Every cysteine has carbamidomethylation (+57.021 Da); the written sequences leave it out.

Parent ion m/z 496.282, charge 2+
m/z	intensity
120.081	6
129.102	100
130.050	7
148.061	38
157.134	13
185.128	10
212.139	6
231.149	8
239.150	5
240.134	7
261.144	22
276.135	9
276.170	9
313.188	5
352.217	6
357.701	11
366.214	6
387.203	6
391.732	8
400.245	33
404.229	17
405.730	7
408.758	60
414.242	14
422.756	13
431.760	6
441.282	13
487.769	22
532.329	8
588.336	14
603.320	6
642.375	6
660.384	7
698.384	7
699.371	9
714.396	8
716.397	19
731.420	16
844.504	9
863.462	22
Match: KFQKQALE - almost certain, 99%
Mods: none; Elemental formula: C45H74N12O13; Matched intensity: 58%; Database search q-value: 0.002; Source protein: Desmoplakin (DSP, P15924); Protein positions: 1786-1793; Taxon: Homo sapiens; Observed mass: 990.549 Da
Peak labels:
  148.061 y1
  487.769 precursor-NH3 2+
  863.462 y7
  261.144 y2
  716.397 y6
  404.229 b3
  731.420 b6
  588.336 y5
  414.242 b7-NH3 2+
  422.756 b7 2+
  157.134 int AL-CO
  441.282 int KQAL
  357.701 b6-NH3 2+
  185.128 int AL
  276.135 int FQ
  844.504 b7
  276.170 b2
  699.371 y6-NH3
  532.329 b4
  714.396 b6-NH3
  130.050 y1-H2O
  698.384 y6-H2O
  660.384 b5
  120.081 imm. F
  366.214 b6 2+
  642.375 b5-H2O
  387.203 b3-NH3
  313.188 int QAL

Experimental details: The biological material was derived from Homo sapiens. Recorded for this sample: material: B cell receptor immunoglobulin (gel band); isotype: IgM. The protein sample was treated with Glu-C for digestion. These spectra were measured on Orbitrap Exploris 480.